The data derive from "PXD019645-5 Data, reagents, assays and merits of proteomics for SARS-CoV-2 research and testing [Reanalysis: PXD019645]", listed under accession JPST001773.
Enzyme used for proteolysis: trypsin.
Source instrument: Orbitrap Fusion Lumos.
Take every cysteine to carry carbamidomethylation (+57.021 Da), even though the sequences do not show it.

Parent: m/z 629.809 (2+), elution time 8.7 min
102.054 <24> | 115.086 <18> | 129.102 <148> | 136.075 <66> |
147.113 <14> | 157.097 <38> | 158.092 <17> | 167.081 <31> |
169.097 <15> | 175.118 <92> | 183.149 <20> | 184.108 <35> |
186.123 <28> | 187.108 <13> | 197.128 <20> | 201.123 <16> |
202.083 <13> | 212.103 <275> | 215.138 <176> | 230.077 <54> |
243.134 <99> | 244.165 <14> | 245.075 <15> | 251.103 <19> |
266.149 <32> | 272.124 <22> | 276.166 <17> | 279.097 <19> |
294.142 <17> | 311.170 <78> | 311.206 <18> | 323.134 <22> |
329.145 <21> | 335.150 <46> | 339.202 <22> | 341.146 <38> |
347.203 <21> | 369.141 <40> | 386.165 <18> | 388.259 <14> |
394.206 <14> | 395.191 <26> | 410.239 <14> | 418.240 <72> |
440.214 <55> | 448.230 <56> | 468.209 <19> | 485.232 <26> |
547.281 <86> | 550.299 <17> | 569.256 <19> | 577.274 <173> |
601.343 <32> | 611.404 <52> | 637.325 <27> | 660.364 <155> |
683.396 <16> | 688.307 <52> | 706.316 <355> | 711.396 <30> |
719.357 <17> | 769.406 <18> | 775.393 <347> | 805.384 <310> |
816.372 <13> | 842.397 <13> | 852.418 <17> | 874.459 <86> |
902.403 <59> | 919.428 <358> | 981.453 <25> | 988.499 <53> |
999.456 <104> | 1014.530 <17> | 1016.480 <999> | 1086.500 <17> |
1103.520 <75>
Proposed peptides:
- LEPNVEELCR | 99%
Modifications: only the fixed ones
Molecular formula: C52H87N15O19S
Bond coverage: 8 of 9
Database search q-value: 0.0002
Peaks accounted for: 175.118: y1, 335.150: y2, 448.230: y3, 577.274: y4, 706.316: y5, 805.384: y6, 919.428: y7, 1016.480: y8, 243.134: b2, 158.092: y1-NH3, 688.307: y5-H2O, 902.403: y7-NH3, 999.456: y8-NH3, 215.138: a2, 184.108: int(PN-CO), 212.103: int(PN), 311.170: int(PNV), 323.134: int(EPN-H2O), 341.146: int(EPN), 440.214: int(EPNV), 569.256: int(PNVEE), 102.054: immonium E